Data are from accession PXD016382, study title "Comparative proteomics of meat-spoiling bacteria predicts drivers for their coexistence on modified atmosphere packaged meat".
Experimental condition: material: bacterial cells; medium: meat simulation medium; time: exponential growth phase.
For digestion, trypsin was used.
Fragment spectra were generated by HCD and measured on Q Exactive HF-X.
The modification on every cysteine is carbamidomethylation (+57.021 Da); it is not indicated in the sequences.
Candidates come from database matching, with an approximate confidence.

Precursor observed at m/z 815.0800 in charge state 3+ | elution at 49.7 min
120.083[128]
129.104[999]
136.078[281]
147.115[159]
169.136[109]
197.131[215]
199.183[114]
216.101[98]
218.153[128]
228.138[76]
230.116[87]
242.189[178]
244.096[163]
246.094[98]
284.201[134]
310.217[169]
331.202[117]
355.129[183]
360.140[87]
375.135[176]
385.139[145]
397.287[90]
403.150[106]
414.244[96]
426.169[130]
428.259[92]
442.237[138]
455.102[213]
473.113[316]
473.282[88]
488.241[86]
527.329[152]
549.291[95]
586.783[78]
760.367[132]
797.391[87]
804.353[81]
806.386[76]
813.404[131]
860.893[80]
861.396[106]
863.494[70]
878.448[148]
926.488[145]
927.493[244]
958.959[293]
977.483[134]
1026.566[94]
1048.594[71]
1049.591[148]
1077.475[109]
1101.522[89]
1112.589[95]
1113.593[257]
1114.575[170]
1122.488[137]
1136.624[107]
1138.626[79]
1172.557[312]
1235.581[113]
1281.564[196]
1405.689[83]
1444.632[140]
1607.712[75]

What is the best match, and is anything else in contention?
LKADVPVLYYGFSDDHNYQAK (confidence 99%)

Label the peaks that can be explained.
120.08: imm(F); 129.10: y1-18; 136.08: imm(Y); 147.12: y1; 218.15: y2; 242.19: b2; 310.22: PVL internal; 428.26: b4; 473.28: PVLY internal; 527.33: b5; 804.35: y13^2+; 860.89: y14^2+; 861.40: y14^2+ isotope; 958.96: y16^2+; 1077.48: y9; 1101.52: y19^2+; 1281.56: y11; 1444.63: y12; 1607.71: y13
Likely interfering peptide: EGTDISVITYGAM(ox)VR, charge 2, m/z 814.42; its peaks: 403.15: b4; 549.29: y5; 813.40: y7; 926.49: y8; 1112.59: y10